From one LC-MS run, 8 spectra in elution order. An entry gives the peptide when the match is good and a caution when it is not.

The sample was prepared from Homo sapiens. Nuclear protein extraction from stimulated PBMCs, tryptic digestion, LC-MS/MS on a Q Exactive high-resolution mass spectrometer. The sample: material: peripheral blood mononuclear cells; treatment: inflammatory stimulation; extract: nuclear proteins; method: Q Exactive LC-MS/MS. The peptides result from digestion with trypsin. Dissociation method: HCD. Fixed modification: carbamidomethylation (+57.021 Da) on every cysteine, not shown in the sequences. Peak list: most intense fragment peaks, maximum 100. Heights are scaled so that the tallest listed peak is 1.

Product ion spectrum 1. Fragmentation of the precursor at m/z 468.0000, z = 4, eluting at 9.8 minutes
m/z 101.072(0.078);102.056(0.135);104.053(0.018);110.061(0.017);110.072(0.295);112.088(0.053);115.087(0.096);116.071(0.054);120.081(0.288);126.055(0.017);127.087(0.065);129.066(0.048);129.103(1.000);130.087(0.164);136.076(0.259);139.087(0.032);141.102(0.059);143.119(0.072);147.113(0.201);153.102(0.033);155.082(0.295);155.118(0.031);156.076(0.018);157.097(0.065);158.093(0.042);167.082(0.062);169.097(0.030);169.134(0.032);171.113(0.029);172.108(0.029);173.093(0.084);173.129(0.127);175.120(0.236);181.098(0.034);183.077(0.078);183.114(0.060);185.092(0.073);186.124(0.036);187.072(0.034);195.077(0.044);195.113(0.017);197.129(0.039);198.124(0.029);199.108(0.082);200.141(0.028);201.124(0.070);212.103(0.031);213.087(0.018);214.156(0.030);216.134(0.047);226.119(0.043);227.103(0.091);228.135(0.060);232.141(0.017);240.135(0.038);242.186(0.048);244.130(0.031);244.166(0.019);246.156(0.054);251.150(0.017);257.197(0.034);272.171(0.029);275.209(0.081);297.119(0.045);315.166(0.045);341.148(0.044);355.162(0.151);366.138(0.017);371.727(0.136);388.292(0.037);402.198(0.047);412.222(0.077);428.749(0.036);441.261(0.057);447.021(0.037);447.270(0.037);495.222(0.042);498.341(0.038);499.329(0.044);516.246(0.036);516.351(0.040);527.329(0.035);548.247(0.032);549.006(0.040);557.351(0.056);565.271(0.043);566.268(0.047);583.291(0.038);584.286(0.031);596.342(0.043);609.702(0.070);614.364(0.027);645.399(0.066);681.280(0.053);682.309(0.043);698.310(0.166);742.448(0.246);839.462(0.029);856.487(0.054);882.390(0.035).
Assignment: EANSKADPSLNPEQLKK
Match probability: 90%
PTMs: none | Precursor neutral mass: 1867.971 Da
Labelled peaks:
y1: 147.11
y2: 275.21
y3: 388.29
y4: 516.35
y5: 645.40
y6: 742.45
y6^2+: 371.73
y7: 856.49
y7^2+: 428.75
y1-H2O: 129.10
y1-NH3: 130.09
y2-H2O: 257.20
y4-H2O: 498.34
y4-NH3: 499.33
y7-NH3: 839.46
b2-H2O: 183.08
b3-H2O: 297.12
b6-H2O: 583.29
b7-H2O: 698.31
b9-H2O: 882.39
a1: 102.06
a2: 173.09
int. KAD: 315.17
int. NPE: 341.15
int. PEQ: 355.16
int. SKAD: 402.20
int. KADP: 412.22
int. PEQLK: 596.34
Imm-Q: 101.07

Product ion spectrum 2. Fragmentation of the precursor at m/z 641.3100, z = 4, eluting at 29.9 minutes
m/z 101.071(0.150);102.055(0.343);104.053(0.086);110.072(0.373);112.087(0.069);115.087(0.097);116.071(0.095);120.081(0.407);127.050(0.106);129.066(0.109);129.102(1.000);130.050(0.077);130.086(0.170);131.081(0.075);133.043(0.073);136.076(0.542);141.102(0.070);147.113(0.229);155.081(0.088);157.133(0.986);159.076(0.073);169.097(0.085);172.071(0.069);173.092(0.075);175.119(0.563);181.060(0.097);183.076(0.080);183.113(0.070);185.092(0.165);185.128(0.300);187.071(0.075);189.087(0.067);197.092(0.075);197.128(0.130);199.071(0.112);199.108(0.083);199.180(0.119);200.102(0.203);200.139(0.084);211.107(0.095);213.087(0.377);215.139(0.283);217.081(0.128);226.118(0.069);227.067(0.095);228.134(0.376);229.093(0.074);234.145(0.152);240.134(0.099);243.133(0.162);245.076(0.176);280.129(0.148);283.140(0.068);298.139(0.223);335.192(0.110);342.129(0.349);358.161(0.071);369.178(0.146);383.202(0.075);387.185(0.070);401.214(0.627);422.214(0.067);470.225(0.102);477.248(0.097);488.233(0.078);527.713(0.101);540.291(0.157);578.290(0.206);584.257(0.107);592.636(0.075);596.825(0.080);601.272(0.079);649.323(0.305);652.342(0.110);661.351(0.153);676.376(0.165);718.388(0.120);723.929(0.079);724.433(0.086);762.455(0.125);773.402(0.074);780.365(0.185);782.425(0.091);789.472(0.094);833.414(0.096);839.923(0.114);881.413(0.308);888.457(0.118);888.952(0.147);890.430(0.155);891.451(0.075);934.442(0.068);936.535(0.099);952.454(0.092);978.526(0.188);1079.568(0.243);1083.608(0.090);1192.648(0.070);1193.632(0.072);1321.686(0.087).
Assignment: AIEDEGGNPDEIEITSEGNKKTSK at M+1
Match probability: 75%
Other contenders: AIEDEGGN(deam)PDEIEITSEGNKKTSK (10%)
The 1 Da shift has two readings: isotope or deamidation.
Precursor neutral mass: 2561.211 Da (M+1 peak)
Labelled peaks for the leading candidate:
y1: 147.11
y2: 234.15
y3: 335.19
y7: 762.46
y9: 978.53
y10: 1079.57
y10^2+: 540.29
y11: 1192.65
y11^2+: 596.83
y12: 1321.69
y12^2+: 661.35
y14^2+: 782.43
y15^2+: 839.92
y16^2+: 888.46
y16^3+: 592.64
b2: 185.13
y1-H2O: 129.10
y1-NH3: 130.09
y12-H2O^2+: 652.34
y14-H2O^2+: 773.40
a2: 157.13
int. GGN: 229.09
int. PDE: 342.13
int. IED: 358.16
int. PDEIE: 584.26
Imm-E: 102.06
y16^2+ M+1: 888.95

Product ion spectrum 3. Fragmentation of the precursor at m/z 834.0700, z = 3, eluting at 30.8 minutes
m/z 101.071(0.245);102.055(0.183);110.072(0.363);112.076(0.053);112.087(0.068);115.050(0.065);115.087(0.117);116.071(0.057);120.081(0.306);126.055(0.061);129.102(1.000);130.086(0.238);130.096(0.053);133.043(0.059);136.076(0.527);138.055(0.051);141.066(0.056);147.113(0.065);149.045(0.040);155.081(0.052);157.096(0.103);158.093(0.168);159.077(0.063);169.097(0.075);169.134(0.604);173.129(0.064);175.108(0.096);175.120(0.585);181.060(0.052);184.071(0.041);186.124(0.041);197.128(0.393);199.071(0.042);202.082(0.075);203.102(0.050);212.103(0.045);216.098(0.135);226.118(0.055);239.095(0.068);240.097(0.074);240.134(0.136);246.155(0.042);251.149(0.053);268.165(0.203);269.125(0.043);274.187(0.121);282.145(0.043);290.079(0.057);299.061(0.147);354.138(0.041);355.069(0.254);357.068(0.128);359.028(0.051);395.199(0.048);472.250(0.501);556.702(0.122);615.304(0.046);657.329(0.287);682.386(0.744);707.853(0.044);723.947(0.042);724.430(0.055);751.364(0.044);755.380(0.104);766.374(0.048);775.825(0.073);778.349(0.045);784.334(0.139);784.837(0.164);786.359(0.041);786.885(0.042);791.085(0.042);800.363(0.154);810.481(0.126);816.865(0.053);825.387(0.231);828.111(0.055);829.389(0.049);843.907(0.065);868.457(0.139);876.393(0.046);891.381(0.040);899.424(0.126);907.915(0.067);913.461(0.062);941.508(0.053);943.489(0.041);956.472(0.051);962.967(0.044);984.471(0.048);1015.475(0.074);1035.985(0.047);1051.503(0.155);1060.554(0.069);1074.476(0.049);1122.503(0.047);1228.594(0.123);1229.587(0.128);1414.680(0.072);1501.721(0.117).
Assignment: TTPVASQQ(deam)NASSVCEEKPIPAER
Match probability: 45%
Other contenders: TTPVASQ(deam)QNASSVCEEKPIPAER (45%); TTPVASQQN(deam)ASSVCEEKPIPAER (5%)
The fragments leave the site open.
Precursor neutral mass: 2499.188 Da
Labelled peaks for the leading candidate:
y1: 175.12
y4: 472.25
y6: 682.39
y7: 810.48
y10: 1228.59
y12^2+: 707.85
y13: 1501.72
y13^2+: 751.36
y14^2+: 786.89
y15^2+: 843.91
b2: 203.10
y1-NH3: 158.09
y16-H2O^2+: 899.42
b3-H2O: 282.15
a2: 175.11
int. PVA: 268.17
Imm-Q: 101.07
Imm-E: 102.06
Imm-R-NH3: 112.09
Imm-C(cam): 133.04
y10 M+1: 1229.59

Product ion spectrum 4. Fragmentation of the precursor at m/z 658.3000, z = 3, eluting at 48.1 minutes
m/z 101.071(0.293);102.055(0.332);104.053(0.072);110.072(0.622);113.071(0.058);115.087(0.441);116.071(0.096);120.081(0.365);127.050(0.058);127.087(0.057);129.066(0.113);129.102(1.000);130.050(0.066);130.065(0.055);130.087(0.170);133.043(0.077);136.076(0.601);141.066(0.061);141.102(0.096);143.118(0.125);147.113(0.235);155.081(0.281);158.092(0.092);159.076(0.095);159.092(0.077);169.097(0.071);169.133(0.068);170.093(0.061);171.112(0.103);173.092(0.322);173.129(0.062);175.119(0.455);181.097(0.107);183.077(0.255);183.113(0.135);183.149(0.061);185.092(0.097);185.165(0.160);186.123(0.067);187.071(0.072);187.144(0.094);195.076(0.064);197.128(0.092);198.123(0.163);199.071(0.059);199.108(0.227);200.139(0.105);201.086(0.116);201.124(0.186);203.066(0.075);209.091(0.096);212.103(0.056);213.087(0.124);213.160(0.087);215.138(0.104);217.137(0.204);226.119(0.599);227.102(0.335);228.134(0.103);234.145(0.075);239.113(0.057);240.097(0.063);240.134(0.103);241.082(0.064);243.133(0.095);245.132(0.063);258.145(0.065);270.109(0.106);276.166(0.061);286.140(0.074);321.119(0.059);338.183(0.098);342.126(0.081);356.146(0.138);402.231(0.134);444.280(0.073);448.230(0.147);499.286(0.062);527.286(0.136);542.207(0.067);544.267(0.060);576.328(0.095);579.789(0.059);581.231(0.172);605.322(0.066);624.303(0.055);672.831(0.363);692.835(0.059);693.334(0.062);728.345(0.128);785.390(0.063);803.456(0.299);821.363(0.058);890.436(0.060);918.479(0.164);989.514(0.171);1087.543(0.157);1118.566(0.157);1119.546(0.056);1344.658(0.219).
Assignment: EASDPQ(deam)PEEADGGLKSWR
Match probability: 65%
Other contenders: EASDPQPEEADGGLKSWR at M+1 (30%)
The 1 Da shift has two readings: isotope or deamidation.
Precursor neutral mass: 1971.878 Da
Labelled peaks for the leading candidate:
y1: 175.12
y3: 448.23
y4: 576.33
y7: 803.46
y7^2+: 402.23
y8: 918.48
y9: 989.51
y10: 1118.57
y11^2+: 624.30
y12: 1344.66
y12^2+: 672.83
b2: 201.09
y1-NH3: 158.09
y13-H2O^2+: 728.35
b2-H2O: 183.08
b3-H2O: 270.11
a1: 102.06
a2: 173.09
int. GGL: 228.13
int. Q(deam)PE: 356.15
int. PEEAD: 542.21
Imm-W: 159.09

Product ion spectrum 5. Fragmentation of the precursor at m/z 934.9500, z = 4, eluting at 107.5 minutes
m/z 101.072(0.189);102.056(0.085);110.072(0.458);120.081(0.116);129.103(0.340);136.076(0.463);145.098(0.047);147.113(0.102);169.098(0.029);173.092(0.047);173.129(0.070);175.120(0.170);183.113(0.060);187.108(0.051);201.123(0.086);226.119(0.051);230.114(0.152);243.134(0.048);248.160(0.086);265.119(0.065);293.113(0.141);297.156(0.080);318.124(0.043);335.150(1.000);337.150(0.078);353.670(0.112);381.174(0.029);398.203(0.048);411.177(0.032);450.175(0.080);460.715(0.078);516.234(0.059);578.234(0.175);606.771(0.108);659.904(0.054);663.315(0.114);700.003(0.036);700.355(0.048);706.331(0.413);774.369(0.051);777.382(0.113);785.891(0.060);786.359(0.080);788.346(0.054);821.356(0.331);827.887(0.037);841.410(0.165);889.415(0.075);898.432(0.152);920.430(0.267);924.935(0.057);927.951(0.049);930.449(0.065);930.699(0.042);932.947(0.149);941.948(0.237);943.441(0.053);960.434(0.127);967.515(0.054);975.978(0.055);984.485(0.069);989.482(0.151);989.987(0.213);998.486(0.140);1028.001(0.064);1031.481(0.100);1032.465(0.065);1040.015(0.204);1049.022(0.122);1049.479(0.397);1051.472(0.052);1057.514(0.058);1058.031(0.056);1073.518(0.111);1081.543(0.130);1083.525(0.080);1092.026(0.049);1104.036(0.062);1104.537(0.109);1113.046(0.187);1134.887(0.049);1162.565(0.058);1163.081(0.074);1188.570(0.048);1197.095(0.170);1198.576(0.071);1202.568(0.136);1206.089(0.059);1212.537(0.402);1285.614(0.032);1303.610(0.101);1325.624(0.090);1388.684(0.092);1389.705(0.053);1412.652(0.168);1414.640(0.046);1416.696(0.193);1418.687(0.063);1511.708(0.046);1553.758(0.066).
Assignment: ATTEDRNTALETLHQNSITQVSIYEVDKQDCR at M+1
Match probability: 90%
PTMs: only the fixed ones | Precursor neutral mass: 3735.771 Da (M+1 peak)
Labelled peaks:
y1: 175.12
y2: 335.15
y3: 450.18
y4: 578.23
y5: 706.33
y5^2+: 353.67
y6: 821.36
y6^2+: 411.18
y7: 920.43
y7^2+: 460.72
y8: 1049.48
y9: 1212.54
y9^2+: 606.77
y10: 1325.62
y10^2+: 663.32
y11: 1412.65
y12: 1511.71
y17^2+: 1028.00
y18^2+: 1092.03
y23^2+: 1388.68
y30^3+: 1188.57
b2: 173.09
b7: 788.35
b8: 889.42
b9: 960.43
b10: 1073.52
b11: 1202.57
b12: 1303.61
b13: 1416.70
b14: 1553.76
b14^2+: 777.38
b15^2+: 841.41
b16^2+: 898.43
b17^2+: 941.95
b18^2+: 998.49
b19^2+: 1049.02
b20^2+: 1113.05
b21^2+: 1162.57
b22^2+: 1206.09
y2-NH3: 318.12
y8-H2O^2+: 516.23
y18-NH3^2+: 1083.53
b12-H2O: 1285.61
b17-H2O^2+: 932.95
b18-H2O^2+: 989.48
b18-NH3^2+: 989.99
b19-H2O^2+: 1040.02
b20-H2O^2+: 1104.04
b20-NH3^2+: 1104.54
b22-H2O^2+: 1197.10
a2: 145.10
precursor-NH3^4+: 930.45
int. VS-H2O: 169.10
int. SI-CO: 173.13
int. SI-H2O: 183.11
int. VS: 187.11
int. SI: 201.12
int. TQ: 230.11
int. LE: 243.13
int. YE-CO: 265.12
int. YE: 293.11
Imm-Q: 101.07
Imm-E: 102.06
Imm-H: 110.07
Imm-Y: 136.08
precursor-NH3^4+ M+1: 930.70

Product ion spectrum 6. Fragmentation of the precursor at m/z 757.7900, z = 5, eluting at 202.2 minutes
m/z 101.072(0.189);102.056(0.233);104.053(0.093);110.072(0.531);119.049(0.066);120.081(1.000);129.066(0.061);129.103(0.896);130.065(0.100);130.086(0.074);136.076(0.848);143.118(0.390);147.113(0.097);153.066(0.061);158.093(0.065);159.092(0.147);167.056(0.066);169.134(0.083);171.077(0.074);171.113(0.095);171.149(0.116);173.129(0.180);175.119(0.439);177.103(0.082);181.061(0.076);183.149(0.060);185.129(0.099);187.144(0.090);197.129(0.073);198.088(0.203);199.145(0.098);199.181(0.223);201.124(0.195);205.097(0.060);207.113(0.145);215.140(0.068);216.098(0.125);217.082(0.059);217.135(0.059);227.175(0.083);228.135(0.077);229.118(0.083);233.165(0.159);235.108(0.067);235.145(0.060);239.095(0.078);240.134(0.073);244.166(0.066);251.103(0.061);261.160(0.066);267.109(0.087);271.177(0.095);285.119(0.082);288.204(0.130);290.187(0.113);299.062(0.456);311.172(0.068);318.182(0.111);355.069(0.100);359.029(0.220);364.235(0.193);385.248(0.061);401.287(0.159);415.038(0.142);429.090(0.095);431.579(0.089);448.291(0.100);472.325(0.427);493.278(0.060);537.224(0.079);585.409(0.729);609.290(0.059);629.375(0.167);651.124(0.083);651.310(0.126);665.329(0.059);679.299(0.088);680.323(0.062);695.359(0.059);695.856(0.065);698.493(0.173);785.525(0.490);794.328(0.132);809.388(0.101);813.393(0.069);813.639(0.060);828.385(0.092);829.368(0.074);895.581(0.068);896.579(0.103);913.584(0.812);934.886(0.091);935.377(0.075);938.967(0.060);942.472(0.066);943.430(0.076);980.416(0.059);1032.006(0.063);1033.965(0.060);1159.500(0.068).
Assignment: IIHEDGYSEDECKQYKVVVYSNTIQSIIAIIR at M+1
Match probability: 40%
Other contenders: IIHEDGYSEDECKQ(deam)YKVVVYSNTIQSIIAIIR (35%); IIHEDGYSEDECKQYKVVVYSN(deam)TIQSIIAIIR (10%)
Precursor neutral mass: 3783.914 Da (M+1 peak)
Labelled peaks for the leading candidate:
y1: 175.12
y2: 288.20
y3: 401.29
y4: 472.33
y5: 585.41
y6: 698.49
y7: 785.53
y8: 913.58
b2: 227.18
b3: 364.24
b4: 493.28
b6: 665.33
b7: 828.39
b10: 1159.50
y1-NH3: 158.09
y2-NH3: 271.18
y8-H2O: 895.58
y8-H2O^2+: 448.29
a2: 199.18
int. SIIA: 385.25
Imm-Q: 101.07
Imm-E: 102.06
Imm-H: 110.07
Imm-Y: 136.08
y8-H2O M+1: 896.58

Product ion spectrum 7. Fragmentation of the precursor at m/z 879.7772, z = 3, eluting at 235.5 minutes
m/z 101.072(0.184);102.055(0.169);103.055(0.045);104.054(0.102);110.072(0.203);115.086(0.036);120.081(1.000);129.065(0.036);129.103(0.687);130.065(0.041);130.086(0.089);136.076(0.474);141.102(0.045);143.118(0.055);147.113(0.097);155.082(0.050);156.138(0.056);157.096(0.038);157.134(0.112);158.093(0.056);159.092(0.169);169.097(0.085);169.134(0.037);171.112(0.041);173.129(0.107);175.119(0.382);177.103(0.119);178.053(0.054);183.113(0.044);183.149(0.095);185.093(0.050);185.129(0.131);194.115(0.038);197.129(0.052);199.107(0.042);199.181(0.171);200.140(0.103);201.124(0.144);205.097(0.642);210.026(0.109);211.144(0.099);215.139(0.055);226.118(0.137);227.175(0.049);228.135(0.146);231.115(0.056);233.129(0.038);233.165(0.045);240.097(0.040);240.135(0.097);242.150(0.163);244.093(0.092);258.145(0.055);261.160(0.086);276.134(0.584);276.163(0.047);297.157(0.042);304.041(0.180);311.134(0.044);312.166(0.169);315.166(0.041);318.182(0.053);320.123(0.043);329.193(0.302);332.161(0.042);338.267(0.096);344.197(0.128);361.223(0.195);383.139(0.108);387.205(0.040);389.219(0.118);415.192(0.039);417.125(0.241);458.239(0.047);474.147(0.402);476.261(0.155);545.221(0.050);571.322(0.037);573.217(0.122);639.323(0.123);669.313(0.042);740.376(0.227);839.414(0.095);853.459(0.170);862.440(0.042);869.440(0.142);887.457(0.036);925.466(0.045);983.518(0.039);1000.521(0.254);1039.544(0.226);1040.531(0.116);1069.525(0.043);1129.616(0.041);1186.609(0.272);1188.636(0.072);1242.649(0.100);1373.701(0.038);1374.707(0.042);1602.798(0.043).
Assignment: FGALLSDQGFDLMNKFLTYFPGR
Match probability: 99%
PTMs: none | Precursor neutral mass: 2636.310 Da
Labelled peaks:
y1: 175.12
y3: 329.19
y4: 476.26
y5: 639.32
y6: 740.38
y7: 853.46
y8: 1000.52
y10: 1242.65
y11: 1373.70
b2: 205.10
b3: 276.13
b4: 389.22
y1-NH3: 158.09
y3-NH3: 312.17
b6-H2O: 571.32
a2: 177.10
a4: 361.22
int. GAL: 242.15
int. GFD: 320.12
Imm-Q: 101.07
Imm-M: 104.05
Imm-F: 120.08
Imm-Y: 136.08
y11 M+1: 1374.71

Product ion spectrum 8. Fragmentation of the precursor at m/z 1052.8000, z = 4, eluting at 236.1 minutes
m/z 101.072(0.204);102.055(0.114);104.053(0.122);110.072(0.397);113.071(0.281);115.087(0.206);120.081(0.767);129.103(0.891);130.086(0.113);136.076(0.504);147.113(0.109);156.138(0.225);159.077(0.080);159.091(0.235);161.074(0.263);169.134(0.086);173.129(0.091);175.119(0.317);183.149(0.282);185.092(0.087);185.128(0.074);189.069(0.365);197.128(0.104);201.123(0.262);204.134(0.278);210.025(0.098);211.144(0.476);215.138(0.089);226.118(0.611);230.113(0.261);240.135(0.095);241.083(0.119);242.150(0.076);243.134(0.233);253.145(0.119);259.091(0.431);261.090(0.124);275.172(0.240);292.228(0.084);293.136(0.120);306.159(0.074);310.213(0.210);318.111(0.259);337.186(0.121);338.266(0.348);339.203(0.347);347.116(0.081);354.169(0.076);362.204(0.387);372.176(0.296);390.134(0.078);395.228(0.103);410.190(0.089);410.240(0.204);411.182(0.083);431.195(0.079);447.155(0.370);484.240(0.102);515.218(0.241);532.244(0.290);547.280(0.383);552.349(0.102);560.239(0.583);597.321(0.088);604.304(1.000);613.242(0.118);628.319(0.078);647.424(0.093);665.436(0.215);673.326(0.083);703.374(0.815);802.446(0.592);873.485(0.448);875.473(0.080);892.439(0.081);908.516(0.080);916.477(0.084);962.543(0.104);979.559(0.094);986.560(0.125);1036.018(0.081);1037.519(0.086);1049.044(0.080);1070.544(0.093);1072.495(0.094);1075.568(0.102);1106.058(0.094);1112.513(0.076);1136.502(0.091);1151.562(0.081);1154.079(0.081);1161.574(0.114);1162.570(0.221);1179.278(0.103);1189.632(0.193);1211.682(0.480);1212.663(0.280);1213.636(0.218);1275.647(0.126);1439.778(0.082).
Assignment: GMEELIPLVNKLQDAFSSIGQSCHLDLPQIAVVGGQSAGK at M+1
Match probability: 80%
Precursor neutral mass: 4207.171 Da (M+1 peak)
Labelled peaks:
y1: 147.11
y2: 204.13
y3: 275.17
y4: 362.20
y6: 547.28
y7: 604.30
y8: 703.37
y9: 802.45
y10: 873.49
y11: 986.56
y13: 1211.68
y15: 1439.78
b2: 189.07
b3: 318.11
b4: 447.16
b5: 560.24
b6: 673.33
y1-H2O: 129.10
y1-NH3: 130.09
y18-H2O^2+: 916.48
a2: 161.07
a5: 532.24
int. PLV: 310.21
int. LPQ: 339.20
int. EEL: 372.18
int. MEE: 390.13
int. PQIA: 410.24
int. CHL: 411.18
int. PLVNK: 552.35
int. PLVNKL: 665.44
Imm-Q: 101.07
Imm-E: 102.06
Imm-M: 104.05
Imm-H: 110.07
Imm-F: 120.08